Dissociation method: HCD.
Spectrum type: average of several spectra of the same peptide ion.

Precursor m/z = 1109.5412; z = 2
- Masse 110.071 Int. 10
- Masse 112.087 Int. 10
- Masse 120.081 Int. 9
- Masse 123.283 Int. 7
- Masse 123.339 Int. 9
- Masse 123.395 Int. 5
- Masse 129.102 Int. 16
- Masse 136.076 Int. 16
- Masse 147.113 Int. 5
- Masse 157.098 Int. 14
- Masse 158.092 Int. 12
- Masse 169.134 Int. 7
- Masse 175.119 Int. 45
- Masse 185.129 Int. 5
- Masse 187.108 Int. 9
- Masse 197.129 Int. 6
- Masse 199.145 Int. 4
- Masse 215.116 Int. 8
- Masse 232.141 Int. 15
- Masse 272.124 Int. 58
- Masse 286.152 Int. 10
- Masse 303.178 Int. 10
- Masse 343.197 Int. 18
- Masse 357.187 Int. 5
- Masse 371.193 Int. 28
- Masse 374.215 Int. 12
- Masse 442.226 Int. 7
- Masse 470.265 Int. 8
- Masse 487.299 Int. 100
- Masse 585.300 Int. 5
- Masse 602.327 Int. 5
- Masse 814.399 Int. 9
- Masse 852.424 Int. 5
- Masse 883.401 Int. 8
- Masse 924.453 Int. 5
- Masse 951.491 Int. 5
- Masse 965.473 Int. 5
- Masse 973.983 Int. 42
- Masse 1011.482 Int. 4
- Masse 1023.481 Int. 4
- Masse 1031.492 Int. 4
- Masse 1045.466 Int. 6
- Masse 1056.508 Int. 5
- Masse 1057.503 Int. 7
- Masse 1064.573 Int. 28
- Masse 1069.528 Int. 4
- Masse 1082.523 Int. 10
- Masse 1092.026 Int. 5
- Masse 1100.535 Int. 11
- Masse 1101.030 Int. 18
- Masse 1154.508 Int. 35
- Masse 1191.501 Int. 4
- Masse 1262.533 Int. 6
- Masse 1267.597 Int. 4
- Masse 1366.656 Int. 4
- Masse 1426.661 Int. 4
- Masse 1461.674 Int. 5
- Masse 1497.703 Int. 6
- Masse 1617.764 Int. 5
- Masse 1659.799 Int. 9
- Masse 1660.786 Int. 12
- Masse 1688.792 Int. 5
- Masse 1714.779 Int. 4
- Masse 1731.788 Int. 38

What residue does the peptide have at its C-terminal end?
Arginine (R)

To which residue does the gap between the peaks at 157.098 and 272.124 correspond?
Observed 115.026, residue mass 115.027, matched to aspartate (D).

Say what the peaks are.
487.299 [y5+] | 272.124 [b3+] | 175.119 [y1+] | 973.983 [y18++] | 1731.788 [b16+] | 1154.508 [b11+] | 371.193 [b4+] | 1064.573 [y10+] | 1101.030 [parent-NH3++] | 343.197 [a4+] | 129.102 [a2+] | 136.076 [immonium Y] | 232.141 [y2+] | 157.098 [b2+] | 158.092 [y1-NH3+] | 374.215 [y4+] | 1100.535 [parent-H2O++] | 286.152 [y3-NH3+] | 112.087 [immonium R-NH3] | 303.178 [y3+] | 470.265 [b5+] | 215.116 [y2-NH3+] | 1497.703 [y14-NH3+] | 585.300 [y6-NH3+] | 357.187 [y4-NH3+] | 185.129 [int. LA] | 852.424 [y8+] | 951.491 [y9+] | 602.327 [y6+] | 924.453 [y17++] | 965.473 [y18-NH3++] | 1366.656 [b13+] | 1267.597 [b12+] | 1031.492 [y19++] | 1426.661 [y13-NH3+] | 199.145 [int. VV]

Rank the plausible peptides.
GVDVVAYANQDLVYSDLAAGR plus a sodium ion in place of a proton (+21.982 Da), site not determined, high, 99%